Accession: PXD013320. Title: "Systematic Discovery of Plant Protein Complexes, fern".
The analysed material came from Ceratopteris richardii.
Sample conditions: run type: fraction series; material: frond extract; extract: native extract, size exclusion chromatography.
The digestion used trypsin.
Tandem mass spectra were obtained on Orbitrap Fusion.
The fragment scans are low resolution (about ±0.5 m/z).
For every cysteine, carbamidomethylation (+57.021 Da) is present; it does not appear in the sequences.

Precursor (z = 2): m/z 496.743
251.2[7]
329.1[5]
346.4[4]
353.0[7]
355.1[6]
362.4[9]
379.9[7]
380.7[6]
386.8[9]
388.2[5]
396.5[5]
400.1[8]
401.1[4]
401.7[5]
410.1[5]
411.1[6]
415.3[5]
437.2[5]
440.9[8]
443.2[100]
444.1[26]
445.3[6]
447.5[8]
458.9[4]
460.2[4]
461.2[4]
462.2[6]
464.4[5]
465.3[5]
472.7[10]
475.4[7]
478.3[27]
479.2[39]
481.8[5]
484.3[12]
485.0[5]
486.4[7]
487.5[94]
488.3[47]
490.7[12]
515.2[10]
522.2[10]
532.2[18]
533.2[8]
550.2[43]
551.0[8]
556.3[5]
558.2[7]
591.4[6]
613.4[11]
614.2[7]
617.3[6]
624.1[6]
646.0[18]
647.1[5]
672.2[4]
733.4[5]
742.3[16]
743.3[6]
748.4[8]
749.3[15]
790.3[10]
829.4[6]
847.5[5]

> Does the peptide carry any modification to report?
No reportable modification.

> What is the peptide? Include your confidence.
YSEGLPGNR 99%

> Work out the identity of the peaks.
y4: 443.2
y5: 556.3
y6: 613.4
y7: 742.3
y8: 829.4
b2: 251.2
b4: 437.2
b5: 550.2
y3-NH3: 329.1
b5-H2O: 532.2
a5: 522.2
a8: 790.3
p-H2O++: 487.5
y4 13C: 444.1
b5-H2O 13C: 533.2
b5 13C: 551.0
y7 13C: 743.3

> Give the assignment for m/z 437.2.
m/z 437.2, ion b4, the first 4 residues (YSEG), charge 1+.